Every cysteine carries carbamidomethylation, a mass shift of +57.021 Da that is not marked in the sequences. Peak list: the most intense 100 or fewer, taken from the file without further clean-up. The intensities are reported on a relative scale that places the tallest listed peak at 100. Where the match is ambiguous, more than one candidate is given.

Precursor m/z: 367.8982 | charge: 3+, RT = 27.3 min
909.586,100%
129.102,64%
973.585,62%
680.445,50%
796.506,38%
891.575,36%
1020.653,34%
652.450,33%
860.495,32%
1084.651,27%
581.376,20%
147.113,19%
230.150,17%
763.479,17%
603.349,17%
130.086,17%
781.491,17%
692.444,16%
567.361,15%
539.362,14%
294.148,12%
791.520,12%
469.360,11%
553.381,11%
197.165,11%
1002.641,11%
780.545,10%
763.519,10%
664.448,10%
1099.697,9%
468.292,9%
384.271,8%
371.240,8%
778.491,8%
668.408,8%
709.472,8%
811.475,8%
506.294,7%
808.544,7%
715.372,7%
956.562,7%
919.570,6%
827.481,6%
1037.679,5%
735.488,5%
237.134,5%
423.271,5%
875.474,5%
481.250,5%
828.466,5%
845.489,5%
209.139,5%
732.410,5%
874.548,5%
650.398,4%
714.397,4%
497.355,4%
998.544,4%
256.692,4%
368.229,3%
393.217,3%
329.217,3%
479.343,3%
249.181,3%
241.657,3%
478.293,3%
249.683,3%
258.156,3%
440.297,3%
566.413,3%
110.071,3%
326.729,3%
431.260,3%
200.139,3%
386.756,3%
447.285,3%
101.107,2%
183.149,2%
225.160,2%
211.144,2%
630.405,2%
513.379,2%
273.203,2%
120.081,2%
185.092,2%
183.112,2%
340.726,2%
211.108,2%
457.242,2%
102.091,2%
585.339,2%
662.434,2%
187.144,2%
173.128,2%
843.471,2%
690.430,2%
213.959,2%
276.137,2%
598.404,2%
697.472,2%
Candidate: KLTRPLVM[+15.9949]K (high)
Modified residues: oxidation on M8; Intensity explained: 51%; Source protein: Copine-3 (CPNE3, O75131); Residues whose order the peaks leave open: T3-R4
Fragment ions: 147.113 = y1 | 294.148 = y2 | 393.217 = y3 | 506.294 = y4 | 603.349 = y5 | 860.495 = y7 | 973.585 = y8 | 709.472 = b6 | 808.544 = b7 | 478.293 = b8^2+ | 129.102 = y1-H2O | 130.086 = y1-NH3 | 230.150 = y2-CH4SO | 276.137 = y2-H2O | 329.217 = y3-CH4SO | 796.506 = y7-CH4SO | 843.471 = y7-NH3 | 909.586 = y8-CH4SO | 956.562 = y8-NH3 | 225.160 = b2-NH3 | 241.657 = b4-NH3^2+ | 692.444 = b6-NH3 | 791.520 = b7-NH3 | 891.575 = b8-CH4SO | 101.107 = a1 | 780.545 = a7 | 371.240 = internal LTR | 468.292 = internal LTRP

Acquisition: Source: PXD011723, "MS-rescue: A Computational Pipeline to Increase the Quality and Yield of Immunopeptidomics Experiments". This one is from Homo sapiens. No protease was used to prepare these peptides. The instrument was Orbitrap Fusion Lumos.